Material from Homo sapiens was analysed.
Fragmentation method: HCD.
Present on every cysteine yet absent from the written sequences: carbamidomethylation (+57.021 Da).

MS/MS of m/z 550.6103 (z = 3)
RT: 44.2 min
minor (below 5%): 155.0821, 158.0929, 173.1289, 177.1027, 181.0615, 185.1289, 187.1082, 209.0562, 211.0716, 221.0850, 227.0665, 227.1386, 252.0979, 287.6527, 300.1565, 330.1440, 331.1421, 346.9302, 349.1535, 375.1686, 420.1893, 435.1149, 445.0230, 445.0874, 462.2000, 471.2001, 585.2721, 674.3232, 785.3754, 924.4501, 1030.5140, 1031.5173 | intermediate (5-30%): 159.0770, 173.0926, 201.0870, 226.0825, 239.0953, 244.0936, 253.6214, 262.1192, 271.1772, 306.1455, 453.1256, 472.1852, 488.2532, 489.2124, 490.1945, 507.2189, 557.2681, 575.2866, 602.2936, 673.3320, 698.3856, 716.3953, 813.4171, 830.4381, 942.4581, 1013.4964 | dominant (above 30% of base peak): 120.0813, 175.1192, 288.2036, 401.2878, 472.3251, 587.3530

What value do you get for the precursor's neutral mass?
1648.809 Da, from (m/z − 1.00728) × 3.

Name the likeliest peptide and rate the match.
1. TGFNSIAENEDALLR | 0.99

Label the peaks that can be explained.
472.3251 y4, 587.3530 y5, 288.2036 y2, 175.1192 y1, 401.2878 y3, 120.0813 F immonium, 716.3953 y6, 226.0825 int(EN-H2O), 201.0870 int(AE), 830.4381 y7, 507.2189 b5, 271.1772 y2-NH3, 813.4171 y7-NH3, 244.0936 int(EN), 942.4581 y8-NH3, 698.3856 y6-H2O, 1013.4964 y9-NH3, 602.2936 b6-H2O, 262.1192 int(FN), 489.2124 b5-H2O, 306.1455 b3, 159.0770 b2, 173.0926 int(AE-CO), 673.3320 b7-H2O, 490.1945 b5-NH3, 420.1893 b4, 349.1535 int(FNS), 1031.5173 y9 13C, 331.1421 int(FNS-H2O), 158.0929 y1-NH3, 300.1565 int(DAL), 1030.5140 y9, 185.1289 int(IA)

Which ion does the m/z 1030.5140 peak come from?
You are looking at y9 at m/z 1030.5140, which corresponds to the last 9 residues (AENEDALLR), charge 1+.

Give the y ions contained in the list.
y1, y2, y3, y4, y5, y6, y7 and y9.